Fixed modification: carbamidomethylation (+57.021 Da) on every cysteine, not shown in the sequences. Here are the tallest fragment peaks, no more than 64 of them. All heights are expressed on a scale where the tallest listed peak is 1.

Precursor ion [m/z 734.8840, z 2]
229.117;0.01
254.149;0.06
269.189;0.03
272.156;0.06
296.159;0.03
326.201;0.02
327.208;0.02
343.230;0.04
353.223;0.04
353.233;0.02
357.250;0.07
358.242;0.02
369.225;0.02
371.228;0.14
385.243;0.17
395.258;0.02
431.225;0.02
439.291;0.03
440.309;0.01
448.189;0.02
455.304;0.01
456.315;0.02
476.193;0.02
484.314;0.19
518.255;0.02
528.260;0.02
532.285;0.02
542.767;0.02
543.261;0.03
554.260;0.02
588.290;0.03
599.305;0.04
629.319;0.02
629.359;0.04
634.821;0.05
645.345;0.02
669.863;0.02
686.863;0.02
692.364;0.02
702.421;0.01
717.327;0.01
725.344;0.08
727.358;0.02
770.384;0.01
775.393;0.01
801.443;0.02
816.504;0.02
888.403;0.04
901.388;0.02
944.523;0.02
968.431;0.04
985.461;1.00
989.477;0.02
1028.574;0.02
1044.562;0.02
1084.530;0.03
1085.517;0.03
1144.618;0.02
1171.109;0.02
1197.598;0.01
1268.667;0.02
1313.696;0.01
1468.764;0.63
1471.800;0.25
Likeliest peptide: ISALVPYHFHER - firm, 99%
Molecular formula: C69H101N19O17
Explained intensity: 70%
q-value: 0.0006
Observed mass: 1467.753 Da
Termini: one end was not made by the enzyme
Order taken from the database: I1-S2, H10-R12
Ions assigned:
* 985.46 = y7
* 1468.76 = precursor
* 484.31 = b5
* 385.24 = b4
* 371.23 = internal SALV
* 725.34 = y5
* 357.25 = a4
* 254.15 = b3-H2O
* 272.16 = b3
* 634.82 = y10++
* 968.43 = y7-NH3
* 888.40 = y6
* 599.31 = y9++
* 1084.53 = y8
* 588.29 = y4
* 542.77 = y8++
* 456.32 = a5
* 1028.57 = b9
* 1268.67 = y10
* 1197.60 = y9

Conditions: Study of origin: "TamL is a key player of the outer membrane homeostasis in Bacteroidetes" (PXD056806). The sample material stems from Flavobacterium johnsoniae. Recorded for this sample: medium: CYE medium. The proteins had been digested by trypsin. The mass spectrometer used for acquisition was timsTOF Pro.